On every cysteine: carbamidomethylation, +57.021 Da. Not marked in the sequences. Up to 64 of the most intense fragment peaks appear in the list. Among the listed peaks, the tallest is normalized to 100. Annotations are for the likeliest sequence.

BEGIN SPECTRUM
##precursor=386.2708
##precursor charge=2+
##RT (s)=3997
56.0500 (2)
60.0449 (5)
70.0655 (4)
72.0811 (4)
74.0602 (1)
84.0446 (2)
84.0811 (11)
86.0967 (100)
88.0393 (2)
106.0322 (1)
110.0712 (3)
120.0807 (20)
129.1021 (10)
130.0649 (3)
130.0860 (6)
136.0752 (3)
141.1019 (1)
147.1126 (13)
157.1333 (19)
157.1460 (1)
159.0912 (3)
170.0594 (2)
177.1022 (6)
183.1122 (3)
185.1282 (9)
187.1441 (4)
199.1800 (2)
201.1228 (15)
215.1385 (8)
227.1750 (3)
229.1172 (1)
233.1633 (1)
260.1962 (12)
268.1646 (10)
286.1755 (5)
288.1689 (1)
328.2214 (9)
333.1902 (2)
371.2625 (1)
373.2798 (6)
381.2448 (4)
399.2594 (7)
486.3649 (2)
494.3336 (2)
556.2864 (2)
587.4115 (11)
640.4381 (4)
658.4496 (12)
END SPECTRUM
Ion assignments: 74.06 = T immonium | 84.08 = K-NH3 immonium | 86.10 = L/I immonium | 129.10 = y1-H2O | 130.09 = y1-NH3 | 147.11 = y1 | 157.13 = a2 | 185.13 = b2 | 187.14 = internal-TL-CO | 199.18 = internal-LL-CO | 215.14 = internal-TL | 227.18 = internal-LL | 260.20 = y2 | 268.16 = b3-H2O | 286.18 = b3 | 328.22 = internal-TLL | 371.26 = a4 | 373.28 = y3 | 381.24 = b4-H2O | 399.26 = b4 | 486.36 = y4 | 494.33 = b5-H2O | 587.41 = y5 | 640.44 = y6-H2O | 658.45 = y6
Interpretation: LATLLIK
Posterior probability: 0.95
Mods: none
Chemical formula: C37H70N8O9
Calculated mass: 770.5266 Da
Precursor mass error: +0.6 ppm
Share of listed intensity explained: 75%
Cleavages seen: 6 of 6
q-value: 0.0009
Neutral mass: 770.527 Da

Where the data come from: The biological source of the sample is Mytilus edulis. The sample: material: digestive gland mitochondria; extract: phosphoprotein enrichment; treatment: hypoxia-reoxygenation (10 min anoxia, 15 min reoxygenation). The peptides result from digestion with trypsin. The spectra were recorded on Q Exactive.